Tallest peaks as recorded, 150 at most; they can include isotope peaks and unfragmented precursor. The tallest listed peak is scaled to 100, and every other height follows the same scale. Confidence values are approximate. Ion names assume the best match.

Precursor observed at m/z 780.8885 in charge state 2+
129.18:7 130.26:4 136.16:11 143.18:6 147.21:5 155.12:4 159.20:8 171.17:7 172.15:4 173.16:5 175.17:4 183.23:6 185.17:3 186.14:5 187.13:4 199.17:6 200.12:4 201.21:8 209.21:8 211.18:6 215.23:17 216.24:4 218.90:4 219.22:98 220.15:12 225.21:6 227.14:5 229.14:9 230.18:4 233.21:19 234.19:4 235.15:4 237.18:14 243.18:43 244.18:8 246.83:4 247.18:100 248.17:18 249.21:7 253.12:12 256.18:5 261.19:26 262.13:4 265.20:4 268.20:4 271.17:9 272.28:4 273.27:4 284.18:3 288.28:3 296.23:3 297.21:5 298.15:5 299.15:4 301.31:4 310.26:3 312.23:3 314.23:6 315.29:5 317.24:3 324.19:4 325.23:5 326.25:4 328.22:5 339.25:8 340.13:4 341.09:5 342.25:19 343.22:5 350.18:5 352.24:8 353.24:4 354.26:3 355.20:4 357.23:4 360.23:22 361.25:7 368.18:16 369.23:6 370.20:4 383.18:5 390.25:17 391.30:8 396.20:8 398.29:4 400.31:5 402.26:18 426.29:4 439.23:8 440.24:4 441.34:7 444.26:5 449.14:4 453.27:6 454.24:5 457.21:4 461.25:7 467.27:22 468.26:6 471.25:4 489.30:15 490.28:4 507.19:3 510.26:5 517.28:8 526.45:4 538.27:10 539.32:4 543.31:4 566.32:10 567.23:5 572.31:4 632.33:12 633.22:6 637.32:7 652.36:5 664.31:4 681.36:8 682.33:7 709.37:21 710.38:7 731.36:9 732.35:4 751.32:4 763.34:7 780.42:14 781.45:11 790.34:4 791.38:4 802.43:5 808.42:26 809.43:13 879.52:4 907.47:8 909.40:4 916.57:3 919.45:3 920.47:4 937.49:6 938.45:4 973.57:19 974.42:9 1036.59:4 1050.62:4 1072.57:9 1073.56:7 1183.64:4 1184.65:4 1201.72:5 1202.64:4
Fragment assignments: 265.20 -> y2+, 402.26 -> y3+, 517.28 -> y4+, 632.33 -> y5+, 731.36 -> y6+, 802.43 -> y7+, 973.57 -> y9+, 1072.57 -> y10+, 247.18 -> b2+, 360.23 -> b3+, 489.30 -> b4+, 229.14 -> b2-H2O+, 342.25 -> b3-H2O+, 471.25 -> b4-H2O+, 219.22 -> a2+, 361.25 -> b3+ iso1, 490.28 -> b4+ iso1, 633.22 -> y5+ iso1, 732.35 -> y6+ iso1, 974.42 -> y9+ iso1, 1073.56 -> y10+ iso1
Sequence: VFLEVGNAVDDHVF, 99%
Modifications: none; Theoretical neutral mass: 1559.7620 Da; Mass error: +0.3 ppm; Matched intensity: 31%; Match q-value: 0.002; Neutral mass: 1559.762 Da; Specificity: one end was not made by the enzyme

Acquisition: Species of origin: Apis mellifera. Experimental condition: material: hemocytes; extract: cell-surface tryptic shaving peptides. Peptides were produced with trypsin as the protease. Instrument and fragmentation method: Orbitrap Exploris 240, HCD. The fragment scans are low resolution (about ±0.5 m/z).